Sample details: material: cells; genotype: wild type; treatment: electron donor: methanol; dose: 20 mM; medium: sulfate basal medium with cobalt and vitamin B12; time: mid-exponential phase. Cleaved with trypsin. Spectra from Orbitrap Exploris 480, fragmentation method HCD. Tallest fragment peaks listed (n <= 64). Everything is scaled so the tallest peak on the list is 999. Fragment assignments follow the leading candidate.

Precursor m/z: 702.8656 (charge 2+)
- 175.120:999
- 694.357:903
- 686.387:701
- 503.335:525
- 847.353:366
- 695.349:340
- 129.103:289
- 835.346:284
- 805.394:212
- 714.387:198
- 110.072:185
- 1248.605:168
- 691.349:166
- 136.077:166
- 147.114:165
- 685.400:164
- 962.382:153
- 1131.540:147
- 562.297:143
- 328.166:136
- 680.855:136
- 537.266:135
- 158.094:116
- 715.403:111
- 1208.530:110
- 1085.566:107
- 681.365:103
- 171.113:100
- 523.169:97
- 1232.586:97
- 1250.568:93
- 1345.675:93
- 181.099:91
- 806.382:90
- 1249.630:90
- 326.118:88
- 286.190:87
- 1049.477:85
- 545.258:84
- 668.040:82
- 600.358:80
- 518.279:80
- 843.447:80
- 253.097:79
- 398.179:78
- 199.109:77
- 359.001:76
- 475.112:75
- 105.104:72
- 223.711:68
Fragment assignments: y1 at 175.120, y5 at 600.358, y6 at 714.387, y7 at 843.447, y9 at 1085.566, y10 at 1248.605, b4 at 562.297, b5 at 691.349, b6 at 805.394, b9 at 1131.540, y1-NH3 at 158.094, precursor-NH3^2 at 694.357, Y immonium at 136.077
Peptide call: RYLEENPTQVR
ID confidence: confident, 99%
Modifications: none; Precursor error: +0.7 ppm; Bond coverage: 7 of 10; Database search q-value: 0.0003; From protein: peptidoglycan lytic exotransglycosylase (C3Y92_03270, A0A4P6HIS2); Precursor neutral mass: 1403.717 Da; Stretches of unproven order: L3-E4, P7-Q9